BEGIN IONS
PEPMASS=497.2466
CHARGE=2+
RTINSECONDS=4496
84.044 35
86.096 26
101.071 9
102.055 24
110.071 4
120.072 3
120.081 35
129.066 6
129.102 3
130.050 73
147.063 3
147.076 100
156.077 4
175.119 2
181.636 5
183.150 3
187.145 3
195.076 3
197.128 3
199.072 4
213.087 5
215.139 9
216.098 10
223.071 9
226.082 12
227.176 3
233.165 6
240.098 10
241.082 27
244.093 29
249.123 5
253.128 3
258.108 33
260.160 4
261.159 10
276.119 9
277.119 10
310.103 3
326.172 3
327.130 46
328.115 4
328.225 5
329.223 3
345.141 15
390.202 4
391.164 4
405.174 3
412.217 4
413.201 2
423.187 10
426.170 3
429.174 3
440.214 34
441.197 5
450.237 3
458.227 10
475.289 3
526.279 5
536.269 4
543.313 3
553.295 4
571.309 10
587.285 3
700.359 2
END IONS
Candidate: NETILFEQ
Posterior probability: 99%
Mods: none
Molecular formula: C44H68N10O16
Theoretical neutral mass: 992.4815 Da
Share of listed intensity explained: 83%
Backbone bonds with an ion: 6 of 7
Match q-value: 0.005
Protein's organism: Arabidopsis thaliana
Observed mass: 992.479 Da
Matched peaks: 147.076 is y1; 276.119 is y2; 423.187 is y3; 536.269 is y4; 244.093 is b2; 345.141 is b3; 458.227 is b4; 571.309 is b5; 129.066 is y1-H2O; 130.050 is y1-NH3; 258.108 is y2-H2O; 405.174 is y3-H2O; 226.082 is b2-H2O; 327.130 is b3-H2O; 328.115 is b3-NH3; 440.214 is b4-H2O; 441.197 is b4-NH3; 553.295 is b5-H2O; 700.359 is b6-H2O; 216.098 is a2; 543.313 is a5; 187.145 is internal-TI-CO; 197.128 is internal-TI-H2O; 215.139 is internal-TI; 227.176 is internal-IL; 233.165 is internal-LF-CO; 249.123 is internal-FE-CO; 261.159 is internal-LF; 277.119 is internal-FE; 328.225 is internal-TIL; 390.202 is internal-LFE; 475.289 is internal-TILF; 84.044 is immonium E-H2O; 86.096 is immonium L/I; 101.071 is immonium Q; 102.055 is immonium E; 120.081 is immonium F

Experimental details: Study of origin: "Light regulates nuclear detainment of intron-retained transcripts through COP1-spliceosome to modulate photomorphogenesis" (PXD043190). Organism: Arabidopsis thaliana. The sample: genotype: DCS2 overexpression (YFP tag); treatment: immunoprecipitation bait DCS2 (YFP tag). Protease: trypsin. The peptide ions were fragmented by HCD; the mass spectrometer was Orbitrap Fusion.